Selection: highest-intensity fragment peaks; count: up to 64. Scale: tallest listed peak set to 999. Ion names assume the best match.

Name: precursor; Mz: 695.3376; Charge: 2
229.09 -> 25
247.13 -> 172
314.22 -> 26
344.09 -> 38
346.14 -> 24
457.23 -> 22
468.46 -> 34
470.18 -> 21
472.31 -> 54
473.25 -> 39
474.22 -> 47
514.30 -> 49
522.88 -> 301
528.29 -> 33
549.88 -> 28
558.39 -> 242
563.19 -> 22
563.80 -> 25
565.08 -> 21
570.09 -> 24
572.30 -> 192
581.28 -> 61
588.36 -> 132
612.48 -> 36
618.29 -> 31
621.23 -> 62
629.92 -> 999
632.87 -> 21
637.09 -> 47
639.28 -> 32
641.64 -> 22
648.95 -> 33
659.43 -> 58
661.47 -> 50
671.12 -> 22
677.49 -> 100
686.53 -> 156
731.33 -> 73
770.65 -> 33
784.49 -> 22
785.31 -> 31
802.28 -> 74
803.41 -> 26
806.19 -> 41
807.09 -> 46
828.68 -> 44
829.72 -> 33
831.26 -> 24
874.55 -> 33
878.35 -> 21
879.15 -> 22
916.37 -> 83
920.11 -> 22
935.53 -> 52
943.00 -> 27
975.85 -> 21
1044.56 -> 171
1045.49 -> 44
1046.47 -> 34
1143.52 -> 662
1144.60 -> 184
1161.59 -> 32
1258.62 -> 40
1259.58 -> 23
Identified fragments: {"247.13": "y2", "346.14": "y3", "474.22": "y4", "588.36": "y5", "659.43": "y6", "344.09": "b3", "618.29": "b5", "731.33": "b6", "802.28": "b7", "916.37": "b8", "1044.56": "b9", "522.88": "b9++", "1143.52": "b10", "572.30": "b10++", "1258.62": "b11", "629.92": "b11++", "229.09": "y2-H2O", "457.23": "y4-NH3", "785.31": "b7-NH3", "686.53": "precursor-H2O++", "803.41": "b7 isotope", "1045.49": "b9 isotope", "1144.60": "b10 isotope", "1259.58": "b11 isotope"}
Peptide: DVENC[Carbamidomethyl]LANKVDL
How sure: confident
Other possibilities: none
PTMs: carbamidomethylation on C5; Chemical formula: C57H96N16O22S; Calculated monoisotopic mass: 1388.6606 Da; Precursor mass error: +0.0 ppm; Protein match: Alpha-2-macroglobulin (A2M, P01023); Protein's organism: Homo sapiens; Residues the ladder does not order: D1-E3, N4-C5

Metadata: This sample is of Homo sapiens origin. Conditions of this sample: method: Orbitrap Fusion Lumos, chymotrypsin digest, CID. The proteins were cleaved with chymotrypsin. Fragmented by CID. Low-resolution MS/MS; allow 0.5 m/z on fragment masses.